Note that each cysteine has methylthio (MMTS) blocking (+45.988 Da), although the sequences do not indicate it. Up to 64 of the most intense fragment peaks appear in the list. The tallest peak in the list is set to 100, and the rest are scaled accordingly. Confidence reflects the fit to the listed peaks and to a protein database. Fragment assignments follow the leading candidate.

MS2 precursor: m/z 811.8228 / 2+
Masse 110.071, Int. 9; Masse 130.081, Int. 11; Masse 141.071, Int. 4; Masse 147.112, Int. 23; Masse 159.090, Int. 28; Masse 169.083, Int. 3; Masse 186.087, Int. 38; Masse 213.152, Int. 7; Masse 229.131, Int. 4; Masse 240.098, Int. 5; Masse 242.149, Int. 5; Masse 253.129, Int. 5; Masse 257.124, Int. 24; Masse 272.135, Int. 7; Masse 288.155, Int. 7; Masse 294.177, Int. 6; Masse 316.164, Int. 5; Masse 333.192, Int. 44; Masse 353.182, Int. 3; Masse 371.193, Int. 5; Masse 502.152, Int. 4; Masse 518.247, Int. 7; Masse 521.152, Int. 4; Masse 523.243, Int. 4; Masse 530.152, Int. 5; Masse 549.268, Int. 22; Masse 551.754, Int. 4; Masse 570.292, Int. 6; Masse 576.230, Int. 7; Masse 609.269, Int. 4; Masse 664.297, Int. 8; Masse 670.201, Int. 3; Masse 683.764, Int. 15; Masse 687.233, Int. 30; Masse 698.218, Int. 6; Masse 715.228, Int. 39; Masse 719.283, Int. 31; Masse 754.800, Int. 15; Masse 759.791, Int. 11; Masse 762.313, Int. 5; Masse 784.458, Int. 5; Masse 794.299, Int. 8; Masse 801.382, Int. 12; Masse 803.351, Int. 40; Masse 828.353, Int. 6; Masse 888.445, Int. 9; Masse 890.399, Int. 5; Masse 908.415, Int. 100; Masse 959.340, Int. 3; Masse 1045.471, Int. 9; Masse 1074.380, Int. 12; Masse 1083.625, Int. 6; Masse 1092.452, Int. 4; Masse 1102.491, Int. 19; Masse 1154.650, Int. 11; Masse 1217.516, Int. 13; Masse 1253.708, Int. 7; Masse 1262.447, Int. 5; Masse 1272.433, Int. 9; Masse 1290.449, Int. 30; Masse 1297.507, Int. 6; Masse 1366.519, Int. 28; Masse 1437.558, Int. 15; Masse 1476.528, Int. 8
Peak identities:
147.112 → y1 +K
333.192 → y2 +W
549.268 → y4 +SE
664.297 → y5 +D
908.415 → y7 +PF
1045.471 → y8 +H
523.243 → y8^2
1102.491 → y9 +G
551.754 → y9^2
1217.516 → y10 +N(deam)
609.269 → y10^2
1366.519 → y11 +C
683.764 → y11^2
1437.558 → y12 +A
719.283 → y12^2
754.800 → y13^2 +A
186.087 → b2 +NA
257.124 → b3 +A
521.152 → b5 +CN(deam)
715.228 → b7 +GH
959.340 → b9 +PF
1074.380 → b10 +D
1290.449 → b12 +SE
1476.528 → b13 +W
316.164 → y2-NH3
890.399 → y7-H2O
240.098 → b3-NH3
1272.433 → b12-H2O
229.131 → a3
687.233 → a7
576.230 → int(PFDSE)
762.313 → int(PFDSEW)
110.071 → immonium H
159.090 → immonium W
Proposed sequence: NAACN(deam)GHPFDSEWK
Certainty: near certain
Modifications: deamidation on N5
Backbone bonds with an ion: 11 of 13
Observed mass: 1621.631 Da
Order taken from the database: P8-F9, S11-E12

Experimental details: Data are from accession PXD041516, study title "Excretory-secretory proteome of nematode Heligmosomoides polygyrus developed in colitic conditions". Material from Heligmosomoides polygyrus bakeri was analysed. The sample: material: excretory-secretory products; time: L4 stage (6 days post infection). Proteins were cut into peptides with trypsin. Acquired on LTQ Orbitrap Elite.